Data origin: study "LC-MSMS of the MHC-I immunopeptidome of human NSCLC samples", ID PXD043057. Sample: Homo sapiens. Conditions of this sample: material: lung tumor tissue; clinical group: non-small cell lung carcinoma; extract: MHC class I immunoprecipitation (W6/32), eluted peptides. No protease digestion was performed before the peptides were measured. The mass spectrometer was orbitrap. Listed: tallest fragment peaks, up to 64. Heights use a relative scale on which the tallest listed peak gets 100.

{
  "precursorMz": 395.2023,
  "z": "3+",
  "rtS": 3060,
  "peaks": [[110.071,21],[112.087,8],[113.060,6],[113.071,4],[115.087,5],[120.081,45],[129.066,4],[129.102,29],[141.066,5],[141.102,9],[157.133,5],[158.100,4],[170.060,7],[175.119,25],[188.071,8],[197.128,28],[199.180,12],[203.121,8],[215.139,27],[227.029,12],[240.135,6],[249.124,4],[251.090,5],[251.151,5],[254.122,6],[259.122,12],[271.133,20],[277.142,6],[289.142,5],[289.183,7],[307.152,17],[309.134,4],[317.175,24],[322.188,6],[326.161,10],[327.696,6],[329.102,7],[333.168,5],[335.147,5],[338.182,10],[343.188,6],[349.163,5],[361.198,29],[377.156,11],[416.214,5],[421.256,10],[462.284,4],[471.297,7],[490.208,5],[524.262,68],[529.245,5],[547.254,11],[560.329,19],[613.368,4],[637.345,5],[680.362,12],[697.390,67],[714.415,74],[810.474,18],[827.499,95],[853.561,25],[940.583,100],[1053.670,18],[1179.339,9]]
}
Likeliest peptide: KEMTGIWRY (probable, 90%)
Mods: none; Precursor mass error: -0.4 ppm; Intensity explained: 11%; Cleavages seen: 3 of 8; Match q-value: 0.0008; From protein: Chloride intracellular channel protein 4 (CLIC4, Q9Y696); Position in protein: 212-220; Precursor neutral mass: 1182.585 Da; Stretches of unproven order: K1-G5, R8-Y9
Peaks accounted for: 524.262 -> y3, 547.254 -> b5, 338.182 -> y2, 112.087 -> R-17 immonium, 240.135 -> b2-18, 254.122 -> y3-17(2+), 637.345 -> y4, 529.245 -> b5-18